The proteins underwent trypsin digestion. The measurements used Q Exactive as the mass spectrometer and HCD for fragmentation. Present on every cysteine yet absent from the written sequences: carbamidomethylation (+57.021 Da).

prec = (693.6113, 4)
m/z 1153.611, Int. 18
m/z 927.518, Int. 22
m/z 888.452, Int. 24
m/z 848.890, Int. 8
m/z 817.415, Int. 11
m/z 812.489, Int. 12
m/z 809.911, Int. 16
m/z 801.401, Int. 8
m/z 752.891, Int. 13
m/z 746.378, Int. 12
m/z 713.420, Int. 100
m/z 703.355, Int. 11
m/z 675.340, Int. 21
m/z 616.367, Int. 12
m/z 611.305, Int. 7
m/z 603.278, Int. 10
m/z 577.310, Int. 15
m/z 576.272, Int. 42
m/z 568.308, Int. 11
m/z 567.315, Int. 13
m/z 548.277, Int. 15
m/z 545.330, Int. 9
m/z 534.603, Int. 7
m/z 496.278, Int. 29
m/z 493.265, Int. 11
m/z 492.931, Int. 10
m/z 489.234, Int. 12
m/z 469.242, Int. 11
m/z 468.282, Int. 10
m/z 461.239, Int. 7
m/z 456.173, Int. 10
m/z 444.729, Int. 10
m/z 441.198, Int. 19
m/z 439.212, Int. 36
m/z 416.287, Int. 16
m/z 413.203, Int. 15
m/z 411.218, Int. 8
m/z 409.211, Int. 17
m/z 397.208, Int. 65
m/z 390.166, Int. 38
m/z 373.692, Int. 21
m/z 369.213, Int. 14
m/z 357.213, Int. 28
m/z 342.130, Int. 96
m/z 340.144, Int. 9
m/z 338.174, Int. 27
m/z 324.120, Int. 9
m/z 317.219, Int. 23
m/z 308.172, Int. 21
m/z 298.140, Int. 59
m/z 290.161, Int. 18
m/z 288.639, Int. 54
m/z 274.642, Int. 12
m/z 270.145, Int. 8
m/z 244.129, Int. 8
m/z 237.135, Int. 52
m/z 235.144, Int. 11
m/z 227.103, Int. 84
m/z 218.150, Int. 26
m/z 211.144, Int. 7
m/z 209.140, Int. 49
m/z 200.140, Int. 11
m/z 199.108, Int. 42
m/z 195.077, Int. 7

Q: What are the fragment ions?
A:
| m/z | ion |
|---|---|
| 218.150 | y2 +AK |
| 317.219 | y3 +V |
| 416.287 | y4 +V |
| 545.330 | y5 +E |
| 616.367 | y6 +A |
| 713.420 | y7 +P |
| 357.213 | y7^2+ |
| 812.489 | y8 +V |
| 927.518 | y9 +D |
| 1153.611 | y11 +PE |
| 577.310 | y11^2+ |
| 237.135 | b2 +HV |
| 308.172 | b3 +A |
| 439.212 | b4 +M |
| 576.272 | b5 +H |
| 288.639 | b5^2+ |
| 675.340 | b6 +V |
| 338.174 | b6^2+ |
| 746.378 | b7 +A |
| 373.692 | b7^2+ |
| 817.415 | b8 +A |
| 409.211 | b8^2+ |
| 888.452 | b9 +A |
| 444.729 | b9^2+ |
| 703.355 | b13^2+ |
| 469.242 | b13^3+ |
| 752.891 | b14^2+ +V |
| 809.911 | b15^2+ +N |
| 200.140 | y2-18 |
| 568.308 | y11-18^2+ |
| 290.161 | b3-18 |
| 801.401 | b15-17^2+ |
| 209.140 | a2 |
| 411.218 | a4 |
| 548.277 | a5 |
| 199.108 | int PE-28 |
| 227.103 | int PE |
| 298.140 | int PAE |
| 324.120 | int PED-18 |
| 340.144 | int AMH |
| 342.130 | int PED |
| 390.166 | int PEY |
| 397.208 | int VPAE |
| 441.198 | int PEDV |
| 456.173 | int NPED |
| 489.234 | int PEYV |
| 496.278 | int PAEVV |
| 567.315 | int PAEVVA |
| 603.278 | int PEYVN |

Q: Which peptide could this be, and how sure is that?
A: HVAMHVAAAKPEYVNPEDVPAEVVAK
Estimated confidence: 0.99
Other possibilities: none found

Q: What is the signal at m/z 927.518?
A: The peak at m/z 927.518 comes from y9, that is, the last 9 residues (DVPAEVVAK), charge 1+.

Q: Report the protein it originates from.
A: Elongation factor Ts (tsf, A0ABD4QSC8), residues 166 to 191.

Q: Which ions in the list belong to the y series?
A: y2, y3, y4, y5, y6, y7, y8, y9 and y11.

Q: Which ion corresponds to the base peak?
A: The signal at m/z 713.420 corresponds to y7, namely the last 7 residues (PAEVVAK), charge 1+.